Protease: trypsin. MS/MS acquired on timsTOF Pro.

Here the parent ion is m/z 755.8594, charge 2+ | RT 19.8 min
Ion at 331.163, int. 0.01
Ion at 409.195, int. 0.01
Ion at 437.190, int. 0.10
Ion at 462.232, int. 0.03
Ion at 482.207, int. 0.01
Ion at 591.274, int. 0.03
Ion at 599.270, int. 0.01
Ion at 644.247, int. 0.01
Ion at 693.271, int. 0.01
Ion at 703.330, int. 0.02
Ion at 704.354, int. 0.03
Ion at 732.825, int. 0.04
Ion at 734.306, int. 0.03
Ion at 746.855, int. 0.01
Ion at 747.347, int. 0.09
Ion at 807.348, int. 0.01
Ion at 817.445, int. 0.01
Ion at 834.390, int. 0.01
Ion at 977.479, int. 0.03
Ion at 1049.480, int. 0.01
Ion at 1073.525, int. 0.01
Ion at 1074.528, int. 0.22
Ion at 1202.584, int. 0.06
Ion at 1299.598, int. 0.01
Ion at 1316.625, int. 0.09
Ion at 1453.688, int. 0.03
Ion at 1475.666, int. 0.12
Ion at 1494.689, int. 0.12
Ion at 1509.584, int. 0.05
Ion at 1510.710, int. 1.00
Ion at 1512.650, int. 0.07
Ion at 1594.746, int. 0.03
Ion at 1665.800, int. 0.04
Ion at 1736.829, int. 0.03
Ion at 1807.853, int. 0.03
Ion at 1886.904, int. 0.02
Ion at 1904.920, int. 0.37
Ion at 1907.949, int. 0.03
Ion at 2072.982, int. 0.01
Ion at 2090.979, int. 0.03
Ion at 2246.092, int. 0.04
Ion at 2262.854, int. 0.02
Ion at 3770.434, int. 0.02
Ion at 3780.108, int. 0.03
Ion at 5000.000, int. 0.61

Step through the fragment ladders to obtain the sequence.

Neutral mass 1509.704 Da (precursor m/z 755.8594, 2+).

y series read C-terminus first; origin at water plus a proton (19.018):
y? 462.232: +443.214 = an unread stretch
y? 591.274: +129.042 = E
y? 704.354: +113.080 = L/I
y? 817.445: +113.091 = L/I
y? 977.479: +160.034 = C(+57.02)
y? 1074.528: +97.049 = P
y? 1202.584: +128.056 = Q
y? 1316.625: +114.041 = N
y? 1453.688: +137.063 = H
Step from the last y ion to MH+: 57.02 = G

b ladder (N-terminus first), start = proton (1.007):
b? 437.190: +436.183 = an unread stretch
b? 807.348: +370.158 = an unread stretch
b? 1049.480: +242.132 = tentatively E + L/I, or K + N, order unknown
Mass difference, last b ion to MH+ minus H2O: 443.22 = an unread stretch

These singly charged ions give only part of the sequence: GHNQPC(cam)LLE[443.214 Da]. Mass does not tell L from I, so L stands for either.

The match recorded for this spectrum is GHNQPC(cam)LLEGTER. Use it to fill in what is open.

443.214 Da is GTER, whose residues add up to 443.213.
Peptide mass: 1509.699 Da (calculated).

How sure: 99%
Fragment ions: 409.195 = a4; 437.190 = b4; 462.232 = y4; 591.274 = y5; 704.354 = y6; 746.855 = p-H2O^2+; 747.347 = p-NH3^2+; 807.348 = b7; 817.445 = y7; 977.479 = y8; 1049.480 = b9; 1074.528 = y9; 1202.584 = y10; 1299.598 = y11-NH3; 1316.625 = y11; 1453.688 = y12; 1510.710 = p